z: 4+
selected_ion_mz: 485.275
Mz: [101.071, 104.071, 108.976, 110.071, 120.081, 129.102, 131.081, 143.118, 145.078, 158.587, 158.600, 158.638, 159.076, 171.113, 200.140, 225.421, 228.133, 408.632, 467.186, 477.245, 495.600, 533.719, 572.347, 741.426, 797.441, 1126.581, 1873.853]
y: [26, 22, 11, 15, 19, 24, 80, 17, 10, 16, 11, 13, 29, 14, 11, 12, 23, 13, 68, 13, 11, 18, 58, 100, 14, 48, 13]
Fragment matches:
imm Q 101.071
a2 131.081
b2 159.076
y6 572.347
y15 2+ 741.426
Sequence: SAAVQPAAKDKDAIAAALAR
P(correct): 60%
Not ruled out: none found
Precursor neutral mass: 1937.071 Da

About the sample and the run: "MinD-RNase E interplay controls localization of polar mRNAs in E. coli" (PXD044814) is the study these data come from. The origin of the sample is Escherichia coli. Sample details: strain: chi1488 (minicell-producing); material: minicells (cell poles); extract: anti-GFP pull-down of MS2-GFP-bound RNA, on-bead tryptic digest. The protein sample was treated with trypsin for digestion. Source instrument: Q Exactive Plus. Multiply charged fragments may be listed at their singly charged m/z, since the data were charge-deconvoluted.